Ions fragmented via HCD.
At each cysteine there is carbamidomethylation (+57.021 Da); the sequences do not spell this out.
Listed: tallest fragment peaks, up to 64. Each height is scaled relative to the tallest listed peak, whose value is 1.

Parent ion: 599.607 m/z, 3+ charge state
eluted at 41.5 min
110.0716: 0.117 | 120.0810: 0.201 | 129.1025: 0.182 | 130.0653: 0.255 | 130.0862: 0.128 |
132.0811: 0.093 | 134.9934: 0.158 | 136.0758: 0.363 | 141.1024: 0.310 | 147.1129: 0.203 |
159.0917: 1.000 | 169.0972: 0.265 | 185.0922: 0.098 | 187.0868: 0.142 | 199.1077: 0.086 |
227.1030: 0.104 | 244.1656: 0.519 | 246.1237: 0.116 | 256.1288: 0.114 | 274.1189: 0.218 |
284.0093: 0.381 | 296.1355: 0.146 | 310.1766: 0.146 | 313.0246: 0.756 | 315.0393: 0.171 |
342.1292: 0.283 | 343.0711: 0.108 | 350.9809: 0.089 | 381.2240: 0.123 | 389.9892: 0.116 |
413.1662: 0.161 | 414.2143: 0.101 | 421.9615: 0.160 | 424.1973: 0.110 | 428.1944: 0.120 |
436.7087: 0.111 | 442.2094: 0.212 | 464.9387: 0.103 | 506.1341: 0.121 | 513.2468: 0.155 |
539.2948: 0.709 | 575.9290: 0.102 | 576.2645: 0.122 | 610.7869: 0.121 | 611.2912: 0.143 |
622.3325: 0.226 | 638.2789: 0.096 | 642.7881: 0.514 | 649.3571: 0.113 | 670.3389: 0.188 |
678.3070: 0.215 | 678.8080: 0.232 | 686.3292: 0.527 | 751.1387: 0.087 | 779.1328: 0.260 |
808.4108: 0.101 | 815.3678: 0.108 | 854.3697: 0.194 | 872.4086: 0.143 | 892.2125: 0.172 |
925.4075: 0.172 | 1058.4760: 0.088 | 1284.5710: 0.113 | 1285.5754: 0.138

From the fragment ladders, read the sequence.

The precursor at m/z 599.607, charge 3+, has a neutral mass of 1795.799 Da.

In the y series, reading runs from the C-terminus and begins at water plus a proton (19.018):
y1 147.1129: +128.0951 = K
y2 244.1656: +97.0527 = P
y3 381.2240: +137.0584 = H
y5 539.2948: +158.0708 = a gap, perhaps A + S, or G + T
y6 686.3292: +147.0344 = M(+15.99)
y7 872.4086: +186.0794 = W
y 1058.4760: +186.0674 = a gap, perhaps W, or A + D, or E + G
y 1284.5710: +226.0950 = a gap, perhaps E + P
Last y ion to MH+: 512.24 = an unassigned stretch

b series from the N-terminal end, starting value H+ (1.007):
b2 169.0972: +168.0899 = a gap, perhaps A + P
b3 256.1288: +87.0316 = S
b4 442.2094: +186.0806 = W
b5 513.2468: +71.0374 = A
b 854.3697: +341.1229 = an unassigned stretch
b 925.4075: +71.0378 = A

Between the cleavages of b 854.3697 and y 1058.4760, by the precursor mass: 115.03 = D

Reading, N- to C-terminus: <gap 168.0899>SWA<gap 226.0950>DAWM(ox)<gap 158.0708>HPK (unresolved stretches are given as masses).

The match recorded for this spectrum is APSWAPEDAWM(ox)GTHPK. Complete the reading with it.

168.0899 Da is AP, whose residues add up to 168.090.
226.0950 Da is PE, whose residues add up to 226.095.
158.0708 Da is GT, whose residues add up to 158.069.
Whole peptide: calculated 1795.799 Da, measured 1795.799.

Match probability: 99%
Peak annotations: 110.07 H immonium, 129.10 y1-H2O, 130.09 y1-NH3, 141.10 a2, 147.11 y1, 159.09 W immonium, 169.10 b2, 185.09 internal PS, 199.11 internal PE-CO, 227.10 internal PE, 244.17 y2, 246.12 internal SW-CO, 256.13 b3, 274.12 internal SW, 296.14 internal GTH, 342.13 internal PED, 381.22 y3, 413.17 internal APED, 414.21 a4, 424.20 b4-H2O, 428.19 y7-NH3^2, 436.71 y7^2, 442.21 b4, 513.25 b5, 539.29 y5, 575.93 y15^3, 576.26 y15^3 isotope, 610.79 y11-CH4SO^2, 611.29 y11-CH4SO^2 isotope, 622.33 y6-CH4SO, 642.79 y11^2, 678.31 y12^2, 678.81 y12^2 isotope, 686.33 y6, 808.41 y7-CH4SO, 854.37 b8, 872.41 y7, 925.41 b9, 1058.48 y9, 1284.57 y11, 1285.58 y11 isotope